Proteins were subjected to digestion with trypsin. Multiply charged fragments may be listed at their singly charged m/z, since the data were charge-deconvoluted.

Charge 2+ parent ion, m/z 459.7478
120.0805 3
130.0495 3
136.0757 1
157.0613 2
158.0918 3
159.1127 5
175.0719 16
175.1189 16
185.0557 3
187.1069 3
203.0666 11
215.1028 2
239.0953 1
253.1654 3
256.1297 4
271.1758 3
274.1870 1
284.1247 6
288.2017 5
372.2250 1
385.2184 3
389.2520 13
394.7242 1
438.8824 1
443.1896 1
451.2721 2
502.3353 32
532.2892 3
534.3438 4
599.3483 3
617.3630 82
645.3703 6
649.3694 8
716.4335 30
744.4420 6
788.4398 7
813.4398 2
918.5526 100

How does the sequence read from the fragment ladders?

The neutral mass is 917.481 Da for the 2+ precursor at m/z 459.7478.

y fragments, read from the C-terminus, starting with one water and one proton (19.018):
y1 175.1189: +156.1011 = R
y2 288.2017: +113.0828 = L/I
y3 389.2520: +101.0503 = T
y4 502.3353: +113.0833 = L/I
y5 617.3630: +115.0277 = D
y6 716.4335: +99.0705 = V
Intact peptide (MH+) less the final y ion: 202.05 = possibly D + S (order not shown)

From these steps alone: (202.05 Da)VDLTLR. Read L as L or I.

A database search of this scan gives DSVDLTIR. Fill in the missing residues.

202.05 Da is DS, whose residues add up to 202.059.
Calculated mass 917.482 Da; observed 917.481 Da.

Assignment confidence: 0.99
Fragment annotation:
- 158.0918: y1-NH3+
- 159.1127: int. SV-CO
- 175.0719: a2+
- 175.1189: y1+
- 185.0557: b2-H2O+
- 187.1069: int. SV
- 203.0666: b2+
- 215.1028: int. VD
- 271.1758: y2-NH3+
- 284.1247: b3-H2O+
- 288.2017: y2+
- 372.2250: y3-NH3+
- 389.2520: y3+
- 502.3353: y4+
- 599.3483: y5-H2O+
- 617.3630: y5+
- 716.4335: y6+